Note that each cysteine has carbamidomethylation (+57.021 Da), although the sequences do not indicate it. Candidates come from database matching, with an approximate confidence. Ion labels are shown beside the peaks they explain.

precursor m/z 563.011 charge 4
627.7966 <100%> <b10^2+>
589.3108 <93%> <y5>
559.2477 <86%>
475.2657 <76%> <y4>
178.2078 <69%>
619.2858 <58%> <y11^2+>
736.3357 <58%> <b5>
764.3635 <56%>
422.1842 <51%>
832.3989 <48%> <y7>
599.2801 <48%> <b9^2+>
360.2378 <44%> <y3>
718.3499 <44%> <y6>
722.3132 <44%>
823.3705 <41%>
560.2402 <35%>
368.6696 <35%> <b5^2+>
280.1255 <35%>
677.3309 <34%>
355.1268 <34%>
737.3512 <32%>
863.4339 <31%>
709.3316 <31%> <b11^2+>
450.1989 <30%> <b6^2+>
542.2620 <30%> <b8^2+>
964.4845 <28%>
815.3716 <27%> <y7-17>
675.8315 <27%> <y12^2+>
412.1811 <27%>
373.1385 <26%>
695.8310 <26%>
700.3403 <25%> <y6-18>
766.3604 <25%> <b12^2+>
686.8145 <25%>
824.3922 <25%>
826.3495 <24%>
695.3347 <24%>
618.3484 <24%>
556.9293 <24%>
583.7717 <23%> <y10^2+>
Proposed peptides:
1) KCYFHYLANGYNENN[+0.9840]GRK (prob. 99%)
PTMs: deamidation on N15; Matched intensity: 51%; Bonds covered: 11 of 17; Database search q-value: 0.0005; Neutral mass: 2248.015 Da; Order not fixed by the main ion series: K1-H5, G16-K18

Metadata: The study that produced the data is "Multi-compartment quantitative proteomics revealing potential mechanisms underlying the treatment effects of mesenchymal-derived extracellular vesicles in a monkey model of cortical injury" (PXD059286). The biological source of the sample is Macaca mulatta. Proteins were cut into peptides with trypsin. For these measurements the instrument was Orbitrap Fusion Lumos and fragmentation was done by HCD.